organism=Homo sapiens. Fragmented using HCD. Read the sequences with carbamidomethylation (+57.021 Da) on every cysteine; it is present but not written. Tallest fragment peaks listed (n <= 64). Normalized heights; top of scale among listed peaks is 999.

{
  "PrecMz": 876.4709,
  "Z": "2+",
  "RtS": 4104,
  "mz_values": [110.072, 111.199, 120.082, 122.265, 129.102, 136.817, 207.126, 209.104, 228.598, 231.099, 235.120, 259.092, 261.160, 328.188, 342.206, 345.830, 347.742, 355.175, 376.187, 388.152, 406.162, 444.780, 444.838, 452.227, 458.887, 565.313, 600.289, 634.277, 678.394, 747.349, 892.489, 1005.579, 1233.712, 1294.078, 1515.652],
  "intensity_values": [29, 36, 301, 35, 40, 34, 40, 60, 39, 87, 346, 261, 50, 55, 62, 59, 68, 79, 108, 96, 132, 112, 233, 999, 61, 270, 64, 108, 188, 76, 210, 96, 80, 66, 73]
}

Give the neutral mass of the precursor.
1750.927 Da. Working: subtract the proton mass 1.00728 from the m/z, then multiply by 2.

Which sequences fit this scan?
1) EEFLDLLDVLLPHAQ, probability 0.99

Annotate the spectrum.
y4 (452.227), int(PH) (235.120), imm(F) (120.082), y5 (565.313), b2 (259.092), y8 (892.489), y6 (678.394), b3 (406.162), int(FLD) (376.187), b5 (634.277), y9 (1005.579), b3-H2O (388.152), a2 (231.099), y3 (355.175), b6 (747.349), int(LDL) (342.206), int(HA) (209.104), int(LDV) (328.188), int(FL) (261.160), int(PH-CO) (207.126), imm(H) (110.072)

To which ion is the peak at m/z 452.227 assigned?
The ion at m/z 452.227 is y4, corresponding to the last 4 residues (PHAQ), charge 1+.

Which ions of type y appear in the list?
y3, y4, y5, y6, y8 and y9.

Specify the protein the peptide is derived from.
U6 snRNA phosphodiesterase 1 (USB1, Q9BQ65), residues 93 to 107.

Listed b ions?
b2, b3, b5 and b6.